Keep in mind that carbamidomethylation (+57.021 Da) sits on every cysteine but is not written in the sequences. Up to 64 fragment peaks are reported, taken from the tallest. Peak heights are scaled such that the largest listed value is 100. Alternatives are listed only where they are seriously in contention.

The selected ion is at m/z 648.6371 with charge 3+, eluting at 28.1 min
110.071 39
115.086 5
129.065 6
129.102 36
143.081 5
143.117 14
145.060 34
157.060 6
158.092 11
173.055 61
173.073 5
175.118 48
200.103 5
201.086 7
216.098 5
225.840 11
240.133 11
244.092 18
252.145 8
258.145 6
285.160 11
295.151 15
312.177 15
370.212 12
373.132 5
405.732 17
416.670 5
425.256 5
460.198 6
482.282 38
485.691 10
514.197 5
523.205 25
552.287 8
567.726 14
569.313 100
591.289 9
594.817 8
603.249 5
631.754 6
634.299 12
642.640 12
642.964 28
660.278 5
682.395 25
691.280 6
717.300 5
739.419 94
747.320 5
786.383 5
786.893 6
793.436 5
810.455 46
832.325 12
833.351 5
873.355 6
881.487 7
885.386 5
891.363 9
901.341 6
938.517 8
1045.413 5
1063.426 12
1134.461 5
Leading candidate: [Carbamyl]-EAEKSEDSSGAAGLSGLHR, probability 0.90
Modifications: carbamylation on the N-terminus
Chemical formula: C77H126N26O33
Error: -4.4 ppm
Intensity explained: 84%
Backbone bonds with an ion: 15 of 18
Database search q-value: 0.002
Order not shown by the fragments: K4-E6
Peak labels: 110.071 (imm H) | 115.086 (internal-AA-CO) | 129.065 (internal-GA) | 143.081 (internal-AA) | 145.060 (a(1)) | 158.092 (y(1)-NH3) | 173.055 (b(1)) | 175.118 (y(1)) | 200.103 (internal-GAA) | 201.086 (internal-AE) | 216.098 (a(2)) | 240.133 (internal-EK-H2O) | 244.092 (b(2)) | 258.145 (internal-EK) | 285.160 (y(5)++) | 295.151 (y(2)-NH3) | 312.177 (y(2)) | 370.212 (y(7)++) | 373.132 (b(3)) | 405.732 (y(8)++) | 416.670 (b(7)++) | 425.256 (y(3)) | 482.282 (y(4)) | 523.205 (b(10)-H2O++) | 552.287 (y(5)-NH3) | 567.726 (b(11)++) | 569.313 (y(5)) | 591.289 (y(18)+++) | 603.249 (b(12)++) | 631.754 (b(13)++) | 642.640 (precursor-H2O+++) | 642.964 (precursor-NH3+++) | 682.395 (y(6)) | 717.300 (b(6)) | 739.419 (y(7)) | 786.383 (y(16)++) | 793.436 (y(8)-NH3) | 810.455 (y(8)) | 832.325 (b(7)) | 881.487 (y(9)) | 885.386 (b(18)++) | 901.341 (b(8)-H2O) | 938.517 (y(10)) | 1045.413 (b(10)-H2O) | 1063.426 (b(10)) | 1134.461 (b(11))

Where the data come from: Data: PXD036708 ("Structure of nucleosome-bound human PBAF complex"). Source organism: Homo sapiens. The sample: strain: Expi293F; material: purified recombinant PBAF complex bound to acetylated nucleosome; treatment: DSS cross-linking with ADP-BeF3. Protease used: trypsin. Acquisition details: instrument Q Exactive, fragmentation HCD.